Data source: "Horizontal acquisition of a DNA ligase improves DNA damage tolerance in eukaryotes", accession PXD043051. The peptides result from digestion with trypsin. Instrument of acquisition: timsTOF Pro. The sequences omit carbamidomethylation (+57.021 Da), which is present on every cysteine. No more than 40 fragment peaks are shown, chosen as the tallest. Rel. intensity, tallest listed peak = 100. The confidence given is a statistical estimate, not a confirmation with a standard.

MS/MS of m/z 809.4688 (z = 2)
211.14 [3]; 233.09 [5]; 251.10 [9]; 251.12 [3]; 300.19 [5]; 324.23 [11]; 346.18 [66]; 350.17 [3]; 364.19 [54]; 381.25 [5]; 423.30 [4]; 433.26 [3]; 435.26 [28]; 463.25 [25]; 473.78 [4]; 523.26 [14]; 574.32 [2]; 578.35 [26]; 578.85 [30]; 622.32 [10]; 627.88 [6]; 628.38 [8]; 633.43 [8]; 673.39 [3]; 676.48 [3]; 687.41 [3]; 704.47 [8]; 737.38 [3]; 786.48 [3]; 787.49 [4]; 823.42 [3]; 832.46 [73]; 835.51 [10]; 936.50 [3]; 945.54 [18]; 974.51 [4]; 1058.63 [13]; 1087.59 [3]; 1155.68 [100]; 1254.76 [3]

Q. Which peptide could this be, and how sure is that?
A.
* YSLVPLLPLVAMSSK (0.99)

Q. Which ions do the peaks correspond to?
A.
y(11)	1155.68
y(8)	832.46
b(3)-H2O	346.18
b(3)	364.19
y(11)++ isotope	578.85
a(4)	435.26
y(11)++	578.35
b(4)	463.25
y(9)	945.54
y(5)	523.26
y(10)	1058.63
PLL internal	324.23
y(6)	622.32
b(2)	251.10
y(12)++ isotope	628.38
y(12)++	627.88
SLV internal	300.19
b(2)-H2O	233.09
LVPL internal	423.30
y(12)	1254.76
b(6)	673.39
b(7)	786.48

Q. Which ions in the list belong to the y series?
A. y5, y6, y8, y9, y10, y11 and y12.

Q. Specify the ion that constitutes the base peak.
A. You are looking at y(11) at m/z 1155.68, which corresponds to the last 11 residues (PLLPLVAMSSK), charge 1+.

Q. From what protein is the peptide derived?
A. YjeF N-terminal domain-containing protein (EDS130_LOCUS17029, A0A815VA64, Adineta ricciae), residues 554 to 568 (not unique: other genes encoding it, 6).

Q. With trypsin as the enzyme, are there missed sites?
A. There are none.